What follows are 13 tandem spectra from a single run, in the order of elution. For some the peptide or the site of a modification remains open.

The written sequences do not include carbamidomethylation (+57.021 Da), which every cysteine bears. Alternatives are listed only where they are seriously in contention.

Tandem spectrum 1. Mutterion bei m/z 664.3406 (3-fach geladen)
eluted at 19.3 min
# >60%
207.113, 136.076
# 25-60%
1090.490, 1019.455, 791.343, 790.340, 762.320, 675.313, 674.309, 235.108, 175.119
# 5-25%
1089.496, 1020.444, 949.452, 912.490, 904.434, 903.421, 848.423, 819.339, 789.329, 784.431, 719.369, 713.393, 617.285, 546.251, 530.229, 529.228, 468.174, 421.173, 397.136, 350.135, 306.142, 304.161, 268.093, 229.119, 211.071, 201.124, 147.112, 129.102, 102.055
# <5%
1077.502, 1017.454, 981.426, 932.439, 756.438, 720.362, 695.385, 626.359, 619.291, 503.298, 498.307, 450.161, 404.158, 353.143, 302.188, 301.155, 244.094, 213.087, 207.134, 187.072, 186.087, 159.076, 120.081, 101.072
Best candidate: IRVEQSAQQTESEQLSR picked at isotope +2
How sure: 90%
Matched intensity: 14% | Backbone bonds with an ion: 10 of 16 | Stretches of unproven order: I1-E4, S12-E13, Q14-S16
Ion assignments:
101.072  immonium Q
102.055  immonium E
175.119  y1
498.307  b4
503.298  y4
626.359  b5
695.385  b6-H2O
713.393  b6
719.369  y6
756.438  a7
784.431  b7
848.423  y7
912.490  b8
932.439  y8-NH3
949.452  y8
1077.502  y9

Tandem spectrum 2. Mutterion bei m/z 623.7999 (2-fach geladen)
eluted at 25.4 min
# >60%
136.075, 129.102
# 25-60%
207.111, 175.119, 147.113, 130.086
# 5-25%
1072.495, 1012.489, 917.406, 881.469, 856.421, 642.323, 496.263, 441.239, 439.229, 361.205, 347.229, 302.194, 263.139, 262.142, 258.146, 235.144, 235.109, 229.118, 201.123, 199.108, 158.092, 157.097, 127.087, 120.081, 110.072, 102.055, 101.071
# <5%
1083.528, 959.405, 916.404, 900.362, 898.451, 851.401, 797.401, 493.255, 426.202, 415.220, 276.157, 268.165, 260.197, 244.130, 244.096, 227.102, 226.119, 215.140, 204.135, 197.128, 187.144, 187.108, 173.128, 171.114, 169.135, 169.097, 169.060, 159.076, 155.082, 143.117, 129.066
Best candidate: YANTAEVESLK with a sodium ion in place of a proton (+21.982 Da); the site is not settled
How sure: 90%
Ion assignments:
102.055  immonium E
129.102  y1-H2O
130.086  y1-NH3
136.075  immonium Y
147.113  y1
173.128  int. SL-CO
201.123  int. SL
207.111  a2
229.118  int. VE
235.109  b2
260.197  y2
347.229  y3
797.401  y7
898.451  y8
900.362  b8
1012.489  y9
1083.528  y10

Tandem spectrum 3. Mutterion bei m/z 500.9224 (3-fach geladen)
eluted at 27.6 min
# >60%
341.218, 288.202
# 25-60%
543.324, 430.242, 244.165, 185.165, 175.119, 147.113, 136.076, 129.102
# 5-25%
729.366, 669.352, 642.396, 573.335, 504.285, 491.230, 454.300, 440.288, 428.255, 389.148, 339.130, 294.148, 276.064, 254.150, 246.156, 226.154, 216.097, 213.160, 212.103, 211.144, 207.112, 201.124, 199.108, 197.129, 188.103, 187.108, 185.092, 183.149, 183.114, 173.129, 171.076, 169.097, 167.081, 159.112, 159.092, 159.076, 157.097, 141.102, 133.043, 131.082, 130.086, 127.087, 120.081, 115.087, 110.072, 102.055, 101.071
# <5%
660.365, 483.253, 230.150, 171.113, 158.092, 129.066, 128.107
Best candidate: LVNTPNQDNPLM[Oxidation]K picked at isotope +1
How sure: 75%
Ion assignments:
101.071  immonium Q
129.102  y1-H2O
130.086  y1-NH3
147.113  y1
185.165  a2
213.160  b2
230.150  y2-CH4SO
294.148  y2
428.255  b4
440.288  y4-CH4SO
504.285  y4
669.352  y6-CH4SO

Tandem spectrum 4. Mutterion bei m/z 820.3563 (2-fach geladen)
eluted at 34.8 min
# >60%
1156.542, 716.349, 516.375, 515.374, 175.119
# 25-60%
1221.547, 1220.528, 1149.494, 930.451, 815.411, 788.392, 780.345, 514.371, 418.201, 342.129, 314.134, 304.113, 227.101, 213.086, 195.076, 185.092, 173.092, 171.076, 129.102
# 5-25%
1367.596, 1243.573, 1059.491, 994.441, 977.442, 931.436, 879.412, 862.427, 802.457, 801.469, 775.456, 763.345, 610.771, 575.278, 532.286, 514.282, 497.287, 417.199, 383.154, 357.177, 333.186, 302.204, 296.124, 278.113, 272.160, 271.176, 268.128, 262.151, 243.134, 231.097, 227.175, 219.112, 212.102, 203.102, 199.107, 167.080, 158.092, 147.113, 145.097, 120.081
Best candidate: ETTSPEDVGGM[Oxidation]WASR picked at isotope +1
How sure: 99%
Matched intensity: 38% | Backbone bonds with an ion: 8 of 14 | Stretches of unproven order: E1-T2, T3-S4, P5-E6, G9-W12
Ion assignments:
158.092  y1-NH3
175.119  y1
203.102  a2
213.086  b2-H2O
231.097  b2
262.151  y2
314.134  b3-H2O
333.186  y3
342.129  int. PED
610.771  y11^2
716.349  y7-CH4SO
780.345  y7
815.411  y8-CH4SO
879.412  y8
994.441  y9
1059.491  y10-CH4SO
1156.542  y11-CH4SO
1220.528  y11
1243.573  y12-CH4SO

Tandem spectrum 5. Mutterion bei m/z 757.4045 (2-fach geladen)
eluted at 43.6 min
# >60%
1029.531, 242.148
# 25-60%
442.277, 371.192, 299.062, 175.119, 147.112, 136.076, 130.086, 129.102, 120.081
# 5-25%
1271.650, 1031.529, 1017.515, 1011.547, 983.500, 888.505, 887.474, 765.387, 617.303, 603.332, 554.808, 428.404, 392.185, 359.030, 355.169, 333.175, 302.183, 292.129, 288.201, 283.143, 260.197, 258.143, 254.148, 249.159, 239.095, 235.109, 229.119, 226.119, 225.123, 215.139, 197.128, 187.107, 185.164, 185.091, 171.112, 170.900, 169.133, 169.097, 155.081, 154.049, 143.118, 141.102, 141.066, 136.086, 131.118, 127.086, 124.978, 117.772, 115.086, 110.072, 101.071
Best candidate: LQELPTTINPSGSR picked at isotope +1
How sure: 60%
Ion assignments:
101.071  immonium Q
175.119  y1
225.123  b2-NH3
242.148  b2
371.192  b3
617.303  y6
1029.531  y10
1271.650  y12

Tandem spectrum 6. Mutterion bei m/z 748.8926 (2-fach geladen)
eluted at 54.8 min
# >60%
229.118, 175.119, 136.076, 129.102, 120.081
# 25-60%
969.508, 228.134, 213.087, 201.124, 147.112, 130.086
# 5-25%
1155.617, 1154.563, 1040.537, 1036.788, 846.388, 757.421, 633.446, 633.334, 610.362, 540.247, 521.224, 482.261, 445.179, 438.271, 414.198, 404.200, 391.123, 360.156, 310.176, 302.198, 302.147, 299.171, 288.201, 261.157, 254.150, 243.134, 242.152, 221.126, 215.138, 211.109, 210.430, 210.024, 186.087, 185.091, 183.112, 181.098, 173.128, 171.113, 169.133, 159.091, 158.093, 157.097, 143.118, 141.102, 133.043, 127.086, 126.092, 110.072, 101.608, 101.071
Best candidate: LDINAPDFTAYKK picked at isotope +1
How sure: 98%
Matched intensity: 61% | Backbone bonds with an ion: 7 of 12 | Stretches of unproven order: L1-D2, I3-N4, P6-D7, T9-A10, Y11-K12
Ion assignments:
120.081  immonium F
129.102  y1-H2O
130.086  y1-NH3
136.076  immonium Y
147.112  y1
158.093  int. NA-CO
185.091  int. PD-CO
186.087  int. NA
201.124  a2
211.109  b2-H2O
213.087  int. PD
228.134  int. IN
229.118  b2
299.171  int. INA
360.156  int. PDF
414.198  int. DINA
438.271  y3
610.362  y5
757.421  y6
969.508  y8
1040.537  y9

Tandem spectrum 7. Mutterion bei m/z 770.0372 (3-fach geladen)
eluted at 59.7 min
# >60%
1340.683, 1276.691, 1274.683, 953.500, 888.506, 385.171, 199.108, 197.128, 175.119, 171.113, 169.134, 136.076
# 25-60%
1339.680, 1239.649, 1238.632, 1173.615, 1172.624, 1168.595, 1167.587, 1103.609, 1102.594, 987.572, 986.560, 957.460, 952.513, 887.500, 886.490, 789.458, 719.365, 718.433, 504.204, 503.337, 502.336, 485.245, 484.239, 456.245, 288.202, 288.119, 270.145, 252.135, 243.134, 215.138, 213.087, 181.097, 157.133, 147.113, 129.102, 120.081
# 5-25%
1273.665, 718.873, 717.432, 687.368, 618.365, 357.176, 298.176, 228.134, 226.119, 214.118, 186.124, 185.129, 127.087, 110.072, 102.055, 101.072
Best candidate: LENVQVPDYQVEEQM[Oxidation]EAIR picked at isotope +2
How sure: 30%
Ion assignments:
101.072  immonium Q
102.055  immonium E
136.076  immonium Y
175.119  y1
215.138  a2
243.134  b2
288.202  y2
357.176  b3
456.245  b4
957.460  y8-CH4SO

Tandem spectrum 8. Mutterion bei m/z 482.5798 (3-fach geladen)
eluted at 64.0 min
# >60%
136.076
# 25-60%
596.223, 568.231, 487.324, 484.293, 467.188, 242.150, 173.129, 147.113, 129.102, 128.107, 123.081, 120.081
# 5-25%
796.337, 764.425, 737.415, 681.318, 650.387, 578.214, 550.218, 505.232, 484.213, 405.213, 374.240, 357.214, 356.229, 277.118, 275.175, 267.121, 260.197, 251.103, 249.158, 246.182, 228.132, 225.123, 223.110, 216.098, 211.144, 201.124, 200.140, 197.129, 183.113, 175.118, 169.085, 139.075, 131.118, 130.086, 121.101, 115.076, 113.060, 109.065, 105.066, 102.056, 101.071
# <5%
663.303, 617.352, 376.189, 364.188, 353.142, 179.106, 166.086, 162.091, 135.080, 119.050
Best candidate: no reliable match

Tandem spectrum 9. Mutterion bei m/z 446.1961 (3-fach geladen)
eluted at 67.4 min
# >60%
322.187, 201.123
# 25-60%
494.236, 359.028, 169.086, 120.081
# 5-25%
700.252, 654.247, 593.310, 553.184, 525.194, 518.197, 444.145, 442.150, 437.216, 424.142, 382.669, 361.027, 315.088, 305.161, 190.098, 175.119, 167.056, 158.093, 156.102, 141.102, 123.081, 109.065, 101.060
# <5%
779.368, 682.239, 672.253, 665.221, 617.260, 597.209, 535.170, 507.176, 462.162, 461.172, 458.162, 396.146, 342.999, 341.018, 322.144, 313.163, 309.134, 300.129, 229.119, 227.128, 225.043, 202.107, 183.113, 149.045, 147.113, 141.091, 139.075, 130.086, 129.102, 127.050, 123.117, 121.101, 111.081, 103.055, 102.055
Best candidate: DITGGEFVGDFR with an aluminium ion in place of three protons (+23.958 Da); the site is not settled
How sure: 90%
Ion assignments:
102.055  immonium E
120.081  immonium F
158.093  y1-NH3
175.119  y1
201.123  a2
229.119  b2
300.129  y5-H2O^2
305.161  y2-NH3
309.134  y5^2
322.187  y2
382.669  y6^2
444.145  y3-NH3
461.172  y3
518.197  y4
617.260  y5

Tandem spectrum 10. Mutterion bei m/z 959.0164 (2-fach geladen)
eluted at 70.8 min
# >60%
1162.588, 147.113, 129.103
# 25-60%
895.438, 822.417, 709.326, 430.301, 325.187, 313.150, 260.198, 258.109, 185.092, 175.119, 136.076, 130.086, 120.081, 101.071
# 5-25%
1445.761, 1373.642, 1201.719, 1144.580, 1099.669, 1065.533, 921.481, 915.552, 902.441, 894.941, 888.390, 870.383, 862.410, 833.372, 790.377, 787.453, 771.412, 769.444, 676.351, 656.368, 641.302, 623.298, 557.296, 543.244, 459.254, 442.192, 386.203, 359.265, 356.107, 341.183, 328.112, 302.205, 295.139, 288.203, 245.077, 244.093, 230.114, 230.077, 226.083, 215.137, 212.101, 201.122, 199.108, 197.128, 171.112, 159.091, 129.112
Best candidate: LTQEDETALKDEIAVLK picked at isotope +1
How sure: 99%
Matched intensity: 35% | Backbone bonds with an ion: 10 of 16 | Stretches of unproven order: L1-T2, Q3-T7, D11-E12
Ion assignments:
101.071  immonium Q
129.103  y1-H2O
130.086  y1-NH3
147.113  y1
197.128  b2-H2O
215.137  b2
260.198  y2
325.187  b3-H2O
359.265  y3
430.301  y4
769.444  y7-H2O
787.453  y7
870.383  b8-H2O
888.390  b8
915.552  y8
1099.669  y10
1373.642  b12

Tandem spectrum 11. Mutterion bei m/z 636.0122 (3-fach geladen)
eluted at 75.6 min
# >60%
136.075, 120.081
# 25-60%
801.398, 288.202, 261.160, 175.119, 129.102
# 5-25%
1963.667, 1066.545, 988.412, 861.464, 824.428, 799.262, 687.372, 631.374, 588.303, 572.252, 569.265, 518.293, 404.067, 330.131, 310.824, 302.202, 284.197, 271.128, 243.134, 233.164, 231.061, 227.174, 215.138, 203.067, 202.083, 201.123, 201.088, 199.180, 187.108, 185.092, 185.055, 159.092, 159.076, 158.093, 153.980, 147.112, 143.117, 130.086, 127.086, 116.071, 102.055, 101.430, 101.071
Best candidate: DDVGIILINQHVANDIR picked at isotope +1
How sure: 99%
Matched intensity: 23% | Backbone bonds with an ion: 8 of 16 | Stretches of unproven order: G4-I8, N9-Q10, A13-D15
Ion assignments:
101.071  immonium Q
158.093  y1-NH3
175.119  y1
203.067  a2
231.061  b2
284.197  int. GII
288.202  y2
330.131  b3
588.303  y5
687.372  y6
824.428  y7
1066.545  y9

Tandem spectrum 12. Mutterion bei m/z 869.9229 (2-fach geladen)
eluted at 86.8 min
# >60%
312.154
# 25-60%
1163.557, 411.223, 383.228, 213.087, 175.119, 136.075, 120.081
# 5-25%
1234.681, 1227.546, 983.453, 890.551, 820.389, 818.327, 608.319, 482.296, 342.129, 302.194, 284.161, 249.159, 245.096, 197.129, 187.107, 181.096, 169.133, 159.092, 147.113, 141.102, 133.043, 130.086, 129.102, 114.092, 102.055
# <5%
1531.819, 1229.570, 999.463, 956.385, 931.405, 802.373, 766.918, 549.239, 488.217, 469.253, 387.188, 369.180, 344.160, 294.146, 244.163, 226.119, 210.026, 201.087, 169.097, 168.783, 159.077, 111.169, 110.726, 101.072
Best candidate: VPDVVPM[Oxidation]YPDAGFWK picked at isotope +2
How sure: 99%
Matched intensity: 66% | Backbone bonds with an ion: 8 of 14 | Stretches of unproven order: V1-P2, P6-M7, P9-D10, A11-W14
Ion assignments:
120.081  immonium F
129.102  y1-H2O
130.086  y1-NH3
136.075  immonium Y
147.113  y1
159.092  immonium W
169.133  a2
197.129  b2
213.087  int. PD
245.096  int. PM[Oxidation]
284.161  a3
294.146  b3-H2O
312.154  b3
383.228  a4
411.223  b4
608.319  y5
802.373  y7-H2O
820.389  y7
983.453  y8
1227.546  y10

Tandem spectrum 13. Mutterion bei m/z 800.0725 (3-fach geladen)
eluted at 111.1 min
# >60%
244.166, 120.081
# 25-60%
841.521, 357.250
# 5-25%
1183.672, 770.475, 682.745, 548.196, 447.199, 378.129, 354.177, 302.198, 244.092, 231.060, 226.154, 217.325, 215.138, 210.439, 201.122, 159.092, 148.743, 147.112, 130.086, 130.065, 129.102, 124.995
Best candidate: DDFTSLGSFGSVDQVAAQTILPK picked at isotope +2
How sure: 90%
Matched intensity: 84% | Backbone bonds with an ion: 8 of 22 | Stretches of unproven order: T4-V12, D13-V15, A17-I20
Ion assignments:
120.081  immonium F
129.102  y1-H2O
130.086  y1-NH3
147.112  y1
201.122  int. SL
215.138  int. TI
226.154  y2-H2O
231.060  b2
244.092  int. DQ
244.166  y2
357.250  y3
378.129  b3
548.196  b5-H2O
770.475  y7
841.521  y8
1183.672  y11

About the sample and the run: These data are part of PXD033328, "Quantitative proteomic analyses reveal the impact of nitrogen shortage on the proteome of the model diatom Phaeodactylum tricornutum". The biological material was derived from Phaeodactylum tricornutum. Sample conditions: strain: Pt1 CCMP2561; material: cells; time: 7 days. Proteins were digested with trypsin. Precursors were fragmented using HCD; instrument: Q Exactive HF.